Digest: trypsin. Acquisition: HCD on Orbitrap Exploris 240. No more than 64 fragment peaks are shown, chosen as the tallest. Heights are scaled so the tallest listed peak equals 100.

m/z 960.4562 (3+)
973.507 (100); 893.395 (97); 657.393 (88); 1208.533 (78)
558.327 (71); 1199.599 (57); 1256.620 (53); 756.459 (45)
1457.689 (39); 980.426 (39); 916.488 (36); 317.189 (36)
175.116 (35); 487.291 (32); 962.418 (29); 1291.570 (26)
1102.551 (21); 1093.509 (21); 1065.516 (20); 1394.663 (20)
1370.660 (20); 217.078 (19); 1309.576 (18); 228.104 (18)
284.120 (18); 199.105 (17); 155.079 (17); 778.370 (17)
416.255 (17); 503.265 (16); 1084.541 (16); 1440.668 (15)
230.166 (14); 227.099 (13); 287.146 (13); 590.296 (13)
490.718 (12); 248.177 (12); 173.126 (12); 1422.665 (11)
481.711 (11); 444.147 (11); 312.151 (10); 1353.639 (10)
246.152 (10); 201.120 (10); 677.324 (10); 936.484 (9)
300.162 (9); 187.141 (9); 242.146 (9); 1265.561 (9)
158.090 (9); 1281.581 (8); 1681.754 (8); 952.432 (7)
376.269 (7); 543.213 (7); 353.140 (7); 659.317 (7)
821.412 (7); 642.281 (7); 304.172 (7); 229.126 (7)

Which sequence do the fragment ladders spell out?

Precursor (3+) at m/z 960.4562: neutral mass 2878.347 Da.

y series, C-terminal end first, starting from the mass of water plus a proton (19.018):
y1 175.116: +156.098 = R
y2 246.152: +71.036 = A
y3 317.189: +71.037 = A
y4 416.255: +99.066 = V
y5 487.291: +71.036 = A
y6 558.327: +71.036 = A
y7 657.393: +99.066 = V
y8 756.459: +99.066 = V
y9 916.488: +160.029 = C(+57.02)
y10 973.507: +57.019 = G
y11 1102.551: +129.044 = E
y12 1199.599: +97.048 = P
y13 1256.620: +57.021 = G
y14 1370.660: +114.040 = N
y15 1457.689: +87.029 = S
Delta mass, final y ion to intact peptide (MH+): 1421.67 = a stretch that the mass alone does not identify

b ions: N-terminus first, starting mass one proton (1.007):
b2 304.172: +303.165 = maybe F + R; order not shown
b? 503.265: +199.093 = maybe A + Q; order not shown
b? 590.296: +87.031 = S
b? 677.324: +87.028 = S
b? 778.370: +101.046 = T
b? 893.395: +115.025 = D
b? 980.426: +87.031 = S
b? 1093.509: +113.083 = L/I
b? 1208.533: +115.024 = D
b? 1309.576: +101.043 = T
b? 1422.665: +113.089 = L/I

Partial sequence: <gap 303.165><gap 199.093>SSTDSLDTLSNGPEGC(+57.02)VVAAVAAR. Mass does not tell L from I, so L stands for either.

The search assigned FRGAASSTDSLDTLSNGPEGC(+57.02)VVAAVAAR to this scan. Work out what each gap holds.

Gap 303.165 -> FR (303.170)
Gap 199.093 -> GAA (199.096)
The peptide's calculated mass is 2878.388 Da.

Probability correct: 99%
Ions assigned:
| m/z | ion |
|---|---|
| 155.079 | GP internal |
| 158.090 | y1-NH3+ |
| 173.126 | SL-CO internal |
| 175.116 | y1+ |
| 199.105 | PE-CO internal |
| 201.120 | SL internal |
| 217.078 | TD internal |
| 227.099 | PE internal |
| 229.126 | y2-NH3+ |
| 242.146 | VAA internal |
| 246.152 | y2+ |
| 284.120 | GPE internal |
| 287.146 | b2-NH3+ |
| 300.162 | y3-NH3+ |
| 304.172 | b2+ |
| 317.189 | y3+ |
| 416.255 | y4+ |
| 444.147 | PEGC(+57.02) internal |
| 481.711 | b10-H2O++ |
| 487.291 | y5+ |
| 490.718 | b10++ |
| 503.265 | b5+ |
| 543.213 | PEGC(+57.02)V internal |
| 558.327 | y6+ |
| 590.296 | b6+ |
| 642.281 | PEGC(+57.02)VV internal |
| 657.393 | y7+ |
| 659.317 | b7-H2O+ |
| 677.324 | b7+ |
| 756.459 | y8+ |
| 778.370 | b8+ |
| 893.395 | b9+ |
| 916.488 | y9+ |
| 952.432 | a10+ |
| 962.418 | b10-H2O+ |
| 973.507 | y10+ |
| 980.426 | b10+ |
| 1065.516 | a11+ |
| 1084.541 | y11-H2O+ |
| 1093.509 | b11+ |
| 1102.551 | y11+ |
| 1199.599 | y12+ |
| 1208.533 | b12+ |
| 1256.620 | y13+ |
| 1281.581 | a13+ |
| 1291.570 | b13-H2O+ |
| 1309.576 | b13+ |
| 1353.639 | y14-NH3+ |
| 1370.660 | y14+ |
| 1394.663 | a14+ |
| 1422.665 | b14+ |
| 1440.668 | y15-NH3+ |
| 1457.689 | y15+ |